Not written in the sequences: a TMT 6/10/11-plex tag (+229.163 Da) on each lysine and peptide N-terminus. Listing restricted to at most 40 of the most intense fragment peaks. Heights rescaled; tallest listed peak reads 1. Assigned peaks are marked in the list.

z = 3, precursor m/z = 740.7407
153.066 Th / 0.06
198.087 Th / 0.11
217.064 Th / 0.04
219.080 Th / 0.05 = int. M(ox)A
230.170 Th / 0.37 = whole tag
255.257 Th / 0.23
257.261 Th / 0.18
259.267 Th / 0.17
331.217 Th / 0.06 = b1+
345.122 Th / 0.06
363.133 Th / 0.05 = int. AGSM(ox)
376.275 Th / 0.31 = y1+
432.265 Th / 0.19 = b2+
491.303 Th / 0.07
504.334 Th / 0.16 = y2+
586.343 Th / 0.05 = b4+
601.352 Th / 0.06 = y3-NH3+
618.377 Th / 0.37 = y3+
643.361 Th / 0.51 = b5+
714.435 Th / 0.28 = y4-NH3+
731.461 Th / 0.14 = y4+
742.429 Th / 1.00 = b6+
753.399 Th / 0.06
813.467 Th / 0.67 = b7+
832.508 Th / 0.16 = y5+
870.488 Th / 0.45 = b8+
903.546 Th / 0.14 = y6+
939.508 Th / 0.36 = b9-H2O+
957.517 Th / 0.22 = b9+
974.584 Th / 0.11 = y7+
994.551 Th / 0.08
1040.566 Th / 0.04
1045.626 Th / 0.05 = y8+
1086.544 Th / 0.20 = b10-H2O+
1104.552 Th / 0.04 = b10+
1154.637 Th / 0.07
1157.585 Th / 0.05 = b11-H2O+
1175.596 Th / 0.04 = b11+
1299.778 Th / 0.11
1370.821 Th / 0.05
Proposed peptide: TTPGGVAGSM(ox)AAAATLNQK - very high
Modified residues: oxidation on M10; Calculated monoisotopic mass: 2219.1986 Da; Precursor error: +0.8 ppm; Cleavages seen: 17 of 18; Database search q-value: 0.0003; Observed mass: 2219.200 Da; Residues whose order the peaks leave open: P3-G4

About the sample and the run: Sample organism: Lathyrus oleraceus subsp. oleraceus. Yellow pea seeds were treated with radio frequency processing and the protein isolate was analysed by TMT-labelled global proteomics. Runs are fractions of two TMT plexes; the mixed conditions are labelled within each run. Experimental condition: material: seed protein isolate. Cleaved with trypsin. The instrument used was Q Exactive.